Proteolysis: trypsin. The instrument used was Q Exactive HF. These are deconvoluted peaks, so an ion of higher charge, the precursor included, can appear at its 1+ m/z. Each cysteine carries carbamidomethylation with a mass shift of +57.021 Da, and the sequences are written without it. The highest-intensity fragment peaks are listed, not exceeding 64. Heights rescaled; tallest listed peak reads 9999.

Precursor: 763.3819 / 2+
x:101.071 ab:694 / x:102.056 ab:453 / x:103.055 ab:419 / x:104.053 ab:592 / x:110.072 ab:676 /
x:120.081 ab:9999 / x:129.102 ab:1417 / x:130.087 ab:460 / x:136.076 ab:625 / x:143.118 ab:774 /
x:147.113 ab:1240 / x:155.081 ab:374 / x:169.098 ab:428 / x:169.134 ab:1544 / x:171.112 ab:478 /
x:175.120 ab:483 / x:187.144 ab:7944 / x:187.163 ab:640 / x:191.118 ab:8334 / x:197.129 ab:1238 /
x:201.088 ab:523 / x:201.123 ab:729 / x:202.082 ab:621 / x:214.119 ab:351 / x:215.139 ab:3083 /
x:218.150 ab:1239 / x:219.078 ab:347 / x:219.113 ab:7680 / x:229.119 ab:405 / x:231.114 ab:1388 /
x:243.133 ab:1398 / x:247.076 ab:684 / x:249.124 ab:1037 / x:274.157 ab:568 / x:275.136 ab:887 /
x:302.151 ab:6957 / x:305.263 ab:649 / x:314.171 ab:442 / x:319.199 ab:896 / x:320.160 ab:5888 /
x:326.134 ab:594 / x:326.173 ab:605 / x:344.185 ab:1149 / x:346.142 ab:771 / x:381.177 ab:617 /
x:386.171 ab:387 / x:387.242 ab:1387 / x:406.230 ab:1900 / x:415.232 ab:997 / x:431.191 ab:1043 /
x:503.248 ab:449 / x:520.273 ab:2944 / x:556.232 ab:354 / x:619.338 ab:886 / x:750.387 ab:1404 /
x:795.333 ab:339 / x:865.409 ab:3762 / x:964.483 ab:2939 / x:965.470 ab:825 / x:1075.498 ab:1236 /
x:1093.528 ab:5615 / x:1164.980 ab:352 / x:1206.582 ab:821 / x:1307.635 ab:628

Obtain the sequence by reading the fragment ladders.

With a charge of 2+, the precursor at m/z 763.3819 amounts to 1524.749 Da as a neutral molecule.

The y series is read from the C-terminus and starts from water plus a proton (19.018):
y1 147.113: +128.095 = K
y2 218.150: +71.037 = A
y3 319.199: +101.049 = T
y4 406.230: +87.031 = S
y5 520.273: +114.043 = N
y6 619.338: +99.065 = V
y7 750.387: +131.049 = M
y8 865.409: +115.022 = D
y9 964.483: +99.074 = V
y10 1093.528: +129.045 = E
From the last y ion to the intact peptide (MH+): 432.23 = a gap, not read here

b fragments, read from the N-terminus, starting with one proton (1.007):
b2 219.113: +218.106 = possibly A + F
b3 320.160: +101.047 = T

b 320.160 plus y 1093.528 differs from the neutral mass plus two protons by 113.08 = L/I

These singly charged ions give only part of the sequence: [218.106]TLEVDMVNSTAK. Mass does not tell L from I, so L stands for either.

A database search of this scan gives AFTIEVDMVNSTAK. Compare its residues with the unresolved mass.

- AF: calculated 218.106, observed 218.106
Calculated mass 1524.749 Da; observed 1524.749 Da.

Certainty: almost certain, 99%
Annotated peaks: 102.056 -> immonium E; 104.053 -> immonium M; 120.081 -> immonium F; 129.102 -> y1-H2O; 130.087 -> y1-NH3; 147.113 -> y1; 187.144 -> internal-TI-CO; 191.118 -> a2; 197.129 -> internal-TI-H2O; 201.123 -> y2-NH3; 202.082 -> internal-NS; 214.119 -> internal-VN; 215.139 -> internal-TI; 218.150 -> y2; 219.078 -> internal-DM-CO; 219.113 -> b2; 229.119 -> internal-EV; 231.114 -> internal-FT-H2O; 243.133 -> internal-IE; 247.076 -> internal-DM; 249.124 -> internal-FT; 302.151 -> b3-H2O; 319.199 -> y3; 320.160 -> b3; 346.142 -> internal-VDM; 406.230 -> y4; 415.232 -> b4-H2O; 503.248 -> y5-NH3; 520.273 -> y5; 619.338 -> y6; 750.387 -> y7; 865.409 -> y8; 964.483 -> y9; 1075.498 -> y10-H2O; 1093.528 -> y10; 1307.635 -> y12